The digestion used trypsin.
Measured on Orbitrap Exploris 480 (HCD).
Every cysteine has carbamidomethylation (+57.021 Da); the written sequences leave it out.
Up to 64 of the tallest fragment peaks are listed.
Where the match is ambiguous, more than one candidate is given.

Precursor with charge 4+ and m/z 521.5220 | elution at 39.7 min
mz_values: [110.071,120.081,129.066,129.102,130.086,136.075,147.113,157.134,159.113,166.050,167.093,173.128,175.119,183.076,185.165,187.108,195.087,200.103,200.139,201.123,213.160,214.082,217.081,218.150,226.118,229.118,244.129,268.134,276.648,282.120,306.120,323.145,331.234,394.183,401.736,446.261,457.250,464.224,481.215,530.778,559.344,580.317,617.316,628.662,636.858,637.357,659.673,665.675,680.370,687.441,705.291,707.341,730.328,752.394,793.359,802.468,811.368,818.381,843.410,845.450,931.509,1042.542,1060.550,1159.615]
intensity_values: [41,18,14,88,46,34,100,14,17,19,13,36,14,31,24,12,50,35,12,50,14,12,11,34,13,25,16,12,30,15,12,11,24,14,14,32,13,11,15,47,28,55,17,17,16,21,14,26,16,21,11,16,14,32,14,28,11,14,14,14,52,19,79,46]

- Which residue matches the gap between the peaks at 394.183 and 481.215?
  With a residue mass of 87.032, serine (S) matches the gap of 87.032.

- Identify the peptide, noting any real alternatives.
  AQGHSVGSSLVEEDKLDLAK, 99%

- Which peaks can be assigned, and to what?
  147.113  y1
218.150  y2
331.234  y3
446.261  y4
559.344  y5
687.441  y6
802.468  y7
401.736  y7^2
931.509  y8
1060.550  y9
530.778  y9^2
1159.615  y10
580.317  y10^2
636.858  y11^2
680.370  y12^2
752.394  y14^2
845.450  y16^2
628.662  y18^3
200.103  b2
394.183  b4
481.215  b5
811.368  b9
129.102  y1-H2O
130.086  y1-NH3
200.139  y2-H2O
201.123  y2-NH3
457.250  y8-H2O^2
1042.542  y9-H2O
183.076  b2-NH3
793.359  b9-H2O
159.113  int SV-CO
167.093  int GH-CO
185.165  int LV-CO
187.108  int SV
195.087  int GH
213.160  int LV
229.118  int VE
244.129  int DK
282.120  int GHS
323.145  int QGH
110.071  Imm-H
637.357  y11^2 M+1

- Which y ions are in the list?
  y1, y2, y3, y4, y5, y6, y7, y8, y9, y10, y11, y12, y14, y16 and y18.

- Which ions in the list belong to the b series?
  b2, b4, b5 and b9.

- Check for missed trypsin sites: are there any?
  Number missed: 1, directly after K15.